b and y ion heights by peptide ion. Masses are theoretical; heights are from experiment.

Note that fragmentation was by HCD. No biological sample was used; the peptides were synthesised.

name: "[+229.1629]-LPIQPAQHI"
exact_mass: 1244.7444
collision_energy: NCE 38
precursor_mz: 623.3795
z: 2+
mz: [269.161, 343.254, 397.219, 440.307, 468.257, 553.391, 557.832, 565.309, 681.450, 778.502, 849.540, 903.505, 977.598]
h: [93, 91, 5, 10, 2, 46, 5, 19, 100, 4, 28, 7, 29]
ann: ["y2", "b1", "y3", "b2", "y4", "b3", "b8++", "y5", "b4", "b5", "b6", "y8", "b7"]

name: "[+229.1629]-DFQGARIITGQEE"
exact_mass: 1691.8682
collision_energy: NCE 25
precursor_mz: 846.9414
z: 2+
mz: [148.060, 277.103, 345.197, 405.162, 452.746, 462.183, 492.266, 509.288, 563.231, 565.830, 616.353, 620.324, 644.864, 676.315, 677.346, 708.893, 748.383, 773.415, 789.399, 904.484, 1017.568, 1073.559, 1130.652, 1201.617, 1231.700, 1348.686]
h: [1, 7, 57, 5, 6, 5, 9, 3, 18, 13, 18, 11, 5, 4, 3, 37, 4, 100, 4, 4, 4, 6, 7, 3, 4, 13]
ann: ["y1", "y2", "b1", "y3", "b6++", "y4", "b2", "b7++", "y5", "b8++", "b9++", "b3", "b10++", "y6", "b4", "b11++", "b5", "b12++", "y7", "b6", "b7", "y10", "b8", "y11", "b9", "y12"]

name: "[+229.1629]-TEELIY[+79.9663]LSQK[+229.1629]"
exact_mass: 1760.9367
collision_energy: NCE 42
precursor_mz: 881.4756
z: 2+
mz: [331.218, 376.276, 460.260, 504.334, 589.303, 591.366, 702.387, 704.450, 815.471, 947.480, 1058.501, 1060.564, 1171.585, 1173.648]
h: [37, 59, 49, 23, 100, 37, 69, 17, 38, 7, 14, 3, 3, 2]
ann: ["b1", "y1", "b2", "y2", "b3", "y3", "b4", "y4", "b5", "y5", "b6", "y6", "b7", "y7"]

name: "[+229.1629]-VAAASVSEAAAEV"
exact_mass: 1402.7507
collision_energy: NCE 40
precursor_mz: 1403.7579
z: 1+
mz: [329.239, 400.276, 471.313, 542.350, 629.382, 728.450, 815.482, 944.525, 1015.562]
h: [82, 94, 100, 75, 64, 13, 15, 13, 5]
ann: ["b1", "b2", "b3", "b4", "b5", "b6", "b7", "b8", "b9"]

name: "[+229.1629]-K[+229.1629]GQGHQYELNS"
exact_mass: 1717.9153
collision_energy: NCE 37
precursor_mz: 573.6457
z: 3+
mz: [106.050, 220.093, 386.758, 415.268, 483.798, 547.827, 587.428, 629.359, 693.880, 750.422, 829.530, 966.589]
h: [3, 9, 3, 12, 100, 83, 2, 26, 59, 5, 3, 3]
ann: ["y1", "y2", "b3++", "b4++", "b5++", "b6++", "b1", "b7++", "b8++", "b9++", "b4", "b5"]

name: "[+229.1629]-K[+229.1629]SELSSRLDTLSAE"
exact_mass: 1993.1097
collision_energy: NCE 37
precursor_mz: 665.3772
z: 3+
mz: [148.060, 219.098, 294.218, 306.130, 337.734, 402.255, 458.797, 502.313, 545.829, 623.880, 680.422, 737.935, 788.459, 803.503, 845.001, 888.517, 904.473, 924.036, 991.505, 1078.537, 1191.622, 1320.664, 1407.696]
h: [100, 55, 18, 9, 11, 51, 18, 20, 13, 13, 4, 49, 24, 4, 16, 18, 4, 4, 2, 7, 7, 2, 5]
ann: ["y1", "y2", "b1++", "y3", "b2++", "b3++", "b4++", "b5++", "b6++", "b7++", "b8++", "b9++", "b10++", "b3", "b11++", "b12++", "y8", "b13++", "y9", "y10", "y11", "y12", "y13"]

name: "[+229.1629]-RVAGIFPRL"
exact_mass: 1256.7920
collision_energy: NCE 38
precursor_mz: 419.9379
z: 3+
mz: [132.102, 193.132, 193.639, 243.174, 266.666, 278.692, 288.203, 307.203, 363.745, 385.256, 436.771, 437.279, 485.805, 532.324, 613.398, 645.408, 702.430, 726.482, 773.467, 872.535, 873.551]
h: [16, 2, 42, 4, 5, 3, 6, 33, 73, 72, 3, 100, 9, 80, 11, 10, 25, 25, 14, 8, 11]
ann: ["y1", "y3++", "b1++", "b2++", "y4++", "b3++", "y2", "b4++", "b5++", "y3", "y8++", "b6++", "b7++", "y4", "b4", "y5", "y6", "b5", "y7", "y8", "b6"]

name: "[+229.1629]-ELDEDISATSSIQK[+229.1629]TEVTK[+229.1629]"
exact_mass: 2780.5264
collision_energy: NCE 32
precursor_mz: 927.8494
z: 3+
mz: [359.213, 376.276, 472.297, 477.323, 576.392, 582.374, 587.324, 646.403, 702.945, 705.434, 716.366, 746.461, 789.977, 806.482, 831.393, 840.501, 876.019, 919.535, 944.477, 976.077, 988.533, 1031.509, 1033.591, 1039.057, 1098.112, 1102.547, 1103.578, 1153.112, 1155.626, 1163.740, 1203.594, 1212.168, 1290.626, 1377.658, 1404.883, 1490.742, 1491.915, 1578.947, 1618.801, 1679.994, 1751.031, 1838.063]
h: [57, 40, 20, 35, 22, 10, 67, 11, 7, 18, 18, 6, 8, 28, 100, 7, 5, 10, 23, 12, 8, 17, 4, 3, 6, 11, 13, 3, 3, 9, 9, 3, 4, 5, 2, 3, 2, 4, 3, 3, 1, 2]
ann: ["b1", "y1", "b2", "y2", "y3", "y6++", "b3", "y7++", "y8++", "y4", "b4", "y9++", "y10++", "y5", "b5", "y11++", "y12++", "y13++", "b6", "y14++", "b14++", "b7", "y15++", "b15++", "y16++", "b8", "b16++", "b17++", "y17++", "y6", "b9", "y18++", "b10", "b11", "y8", "b12", "y9", "y10", "b13", "y11", "y12", "y13"]

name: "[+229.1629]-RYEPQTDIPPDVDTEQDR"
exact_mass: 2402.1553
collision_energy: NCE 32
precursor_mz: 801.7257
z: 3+
mz: [175.119, 193.639, 339.692, 418.204, 452.248, 502.772, 537.739, 560.285, 586.265, 616.827, 648.295, 665.354, 678.377, 763.322, 771.393, 862.390, 863.400, 878.441, 977.417, 1074.470, 1119.563, 1171.523, 1232.647, 1284.607]
h: [6, 1, 6, 3, 2, 2, 8, 100, 65, 26, 11, 7, 4, 3, 5, 7, 3, 3, 4, 16, 21, 21, 10, 4]
ann: ["y1", "b1++", "b3++", "y3", "b5++", "b6++", "y9++", "b7++", "y10++", "b8++", "y5", "b9++", "b3", "y6", "b11++", "y7", "y15++", "b13++", "y8", "y9", "b7", "y10", "b8", "y11"]

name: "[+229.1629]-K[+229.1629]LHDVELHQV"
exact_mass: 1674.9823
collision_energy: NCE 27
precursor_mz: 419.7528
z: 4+
mz: [118.086, 246.145, 279.862, 318.204, 350.760, 351.227, 383.204, 394.241, 419.289, 431.936, 476.803, 477.622, 496.288, 520.308, 590.858, 625.330, 647.400, 715.930, 724.399, 839.426]
h: [4, 8, 25, 100, 40, 13, 12, 20, 50, 8, 97, 27, 11, 9, 66, 25, 92, 3, 8, 3]
ann: ["y1", "y2", "b3+++", "b4+++", "b2++", "b5+++", "y3", "b6+++", "b3++", "b7+++", "b4++", "b8+++", "y4", "b9+++", "b6++", "y5", "b7++", "b8++", "y6", "y7"]

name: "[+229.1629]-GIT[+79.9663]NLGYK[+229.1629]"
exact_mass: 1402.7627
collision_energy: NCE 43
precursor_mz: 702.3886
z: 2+
mz: [287.192, 376.276, 400.276, 539.339, 596.361, 709.445, 823.488]
h: [100, 82, 31, 23, 54, 16, 13]
ann: ["b1", "y1", "b2", "y2", "y3", "y4", "y5"]